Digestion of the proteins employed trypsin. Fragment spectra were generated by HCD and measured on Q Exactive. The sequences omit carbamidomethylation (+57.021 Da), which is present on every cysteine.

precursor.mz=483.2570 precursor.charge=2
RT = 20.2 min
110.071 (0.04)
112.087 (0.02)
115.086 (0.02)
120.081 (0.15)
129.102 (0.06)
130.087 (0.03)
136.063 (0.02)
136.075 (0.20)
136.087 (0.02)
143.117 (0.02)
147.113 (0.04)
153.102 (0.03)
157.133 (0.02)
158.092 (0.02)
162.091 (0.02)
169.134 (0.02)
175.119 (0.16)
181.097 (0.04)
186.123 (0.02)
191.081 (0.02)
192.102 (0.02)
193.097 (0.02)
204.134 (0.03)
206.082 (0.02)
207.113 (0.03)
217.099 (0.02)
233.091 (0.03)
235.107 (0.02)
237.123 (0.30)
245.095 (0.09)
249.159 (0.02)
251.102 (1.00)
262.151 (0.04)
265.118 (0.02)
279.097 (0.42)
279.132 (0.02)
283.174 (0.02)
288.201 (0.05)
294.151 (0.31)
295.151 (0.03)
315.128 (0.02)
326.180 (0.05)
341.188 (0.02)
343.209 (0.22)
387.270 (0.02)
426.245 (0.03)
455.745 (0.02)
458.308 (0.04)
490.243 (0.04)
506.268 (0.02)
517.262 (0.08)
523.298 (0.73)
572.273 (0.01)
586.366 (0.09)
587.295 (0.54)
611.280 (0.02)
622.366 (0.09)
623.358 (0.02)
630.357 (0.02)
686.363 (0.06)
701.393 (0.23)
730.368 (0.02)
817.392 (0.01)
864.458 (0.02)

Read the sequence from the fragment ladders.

Precursor record: m/z 483.2570 | charge 2+ | neutral mass 964.499 Da.

The y-ion series, read from the C-terminus, with a start of 19.018 (water plus a proton):
y1 175.119: +156.101 = R
y2 288.201: +113.082 = L/I
y3 387.270: +99.069 = V
y4 458.308: +71.038 = A
y5 586.366: +128.058 = Q
y6 701.393: +115.027 = D
y7 864.458: +163.065 = Y
Intact peptide (MH+) less the final y ion: 101.05 = T

Match: TYDQAVLR, calculated mass 964.498 Da. The mass differences alone cannot distinguish L from I.

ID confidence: 0.99
Peak identities: {"237.123": "a2", "701.393": "y6", "136.075": "immonium Y", "175.119": "y1", "586.366": "y5", "288.201": "y2", "458.308": "y4", "387.270": "y3", "265.118": "b2", "112.087": "immonium R-NH3", "158.092": "y1-NH3", "864.458": "y7"}